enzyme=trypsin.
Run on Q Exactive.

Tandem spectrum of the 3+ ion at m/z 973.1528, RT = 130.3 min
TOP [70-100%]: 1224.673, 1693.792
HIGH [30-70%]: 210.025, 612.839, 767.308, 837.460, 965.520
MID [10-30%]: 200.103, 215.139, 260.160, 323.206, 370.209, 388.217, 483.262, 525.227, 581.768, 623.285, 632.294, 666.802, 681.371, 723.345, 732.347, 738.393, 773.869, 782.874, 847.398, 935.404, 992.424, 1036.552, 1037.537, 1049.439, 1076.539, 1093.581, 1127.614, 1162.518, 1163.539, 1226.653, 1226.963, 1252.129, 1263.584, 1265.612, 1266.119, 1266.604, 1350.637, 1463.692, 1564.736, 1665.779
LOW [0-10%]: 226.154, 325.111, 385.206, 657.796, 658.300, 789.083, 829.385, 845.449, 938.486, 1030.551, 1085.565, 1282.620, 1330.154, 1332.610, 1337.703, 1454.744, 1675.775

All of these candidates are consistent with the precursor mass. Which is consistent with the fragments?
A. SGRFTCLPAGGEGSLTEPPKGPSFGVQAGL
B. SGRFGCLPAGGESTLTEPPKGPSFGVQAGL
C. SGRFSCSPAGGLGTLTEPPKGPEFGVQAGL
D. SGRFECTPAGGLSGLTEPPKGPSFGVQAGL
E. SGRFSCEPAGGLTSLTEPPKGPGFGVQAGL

E, which is SGRFSCEPAGGLTSLTEPPKGPGFGVQAGL.

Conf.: 0.99
Peak identities:
1224.673 → y13
1693.792 → b17
612.839 → y13++
767.308 → b7
1049.439 → b11
1162.518 → b12
1266.119 → b26++ isotope
666.802 → b14-H2O++
581.768 → b12++
525.227 → b11++
370.209 → y4-H2O
632.294 → b13++
723.345 → b15-H2O++
935.404 → b9
215.139 → internal-LT
1463.692 → b15
1350.637 → b14
1263.584 → b13
323.206 → internal-PPK
623.285 → b13-H2O++
1665.779 → a17
847.398 → b17++
1564.736 → b16
782.874 → b16++
773.869 → b16-H2O++
388.217 → y4
1127.614 → y12
200.103 → internal-QA
1076.539 → b22-H2O++
732.347 → b15++
260.160 → y3
1265.612 → b26++
992.424 → b10
1332.610 → b14-H2O
1454.744 → y15
845.449 → y9
1030.551 → y11
1675.775 → b17-H2O
226.154 → internal-PK